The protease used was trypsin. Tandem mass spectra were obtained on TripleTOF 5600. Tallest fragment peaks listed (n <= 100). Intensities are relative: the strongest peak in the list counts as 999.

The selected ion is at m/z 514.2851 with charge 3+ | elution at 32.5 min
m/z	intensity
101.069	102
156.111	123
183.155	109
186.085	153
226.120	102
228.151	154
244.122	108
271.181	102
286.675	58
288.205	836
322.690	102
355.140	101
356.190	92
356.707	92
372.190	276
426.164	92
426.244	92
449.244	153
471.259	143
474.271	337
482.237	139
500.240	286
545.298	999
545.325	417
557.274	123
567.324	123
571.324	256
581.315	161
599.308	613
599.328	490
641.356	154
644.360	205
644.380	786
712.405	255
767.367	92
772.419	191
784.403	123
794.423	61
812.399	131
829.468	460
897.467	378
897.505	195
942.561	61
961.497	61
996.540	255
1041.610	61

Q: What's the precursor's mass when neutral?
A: The expression (m/z − 1.00728) × 3 evaluates to 1539.833 Da.

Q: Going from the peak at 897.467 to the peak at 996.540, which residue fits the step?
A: Delta = 99.073; match: valine (V) (residue mass 99.068).

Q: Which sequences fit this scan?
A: GADKQVIGQVAADLR (99%)

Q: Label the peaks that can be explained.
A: 271.181 (y2-NH3), 288.205 (y2), 322.690 (y6(2+)), 356.707 (b7(2+)), 372.190 (b4), 449.244 (b9(2+)), 471.259 (internal-DKQV), 474.271 (y4), 482.237 (b5-H2O), 500.240 (b5), 545.298 (y5), 571.324 (a6), 581.315 (b6-H2O), 599.308 (b6), 644.380 (y6), 712.405 (b7), 772.419 (y7), 829.468 (y8), 897.467 (b9), 996.540 (b10), 1041.610 (y10)

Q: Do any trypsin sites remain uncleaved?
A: Number missed: 1, directly after K4.

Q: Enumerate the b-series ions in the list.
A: b4, b5, b6, b7, b9 and b10.

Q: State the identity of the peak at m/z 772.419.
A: The ion y7 accounts for m/z 772.419: the last 7 residues (QVAADLR), charge 1+.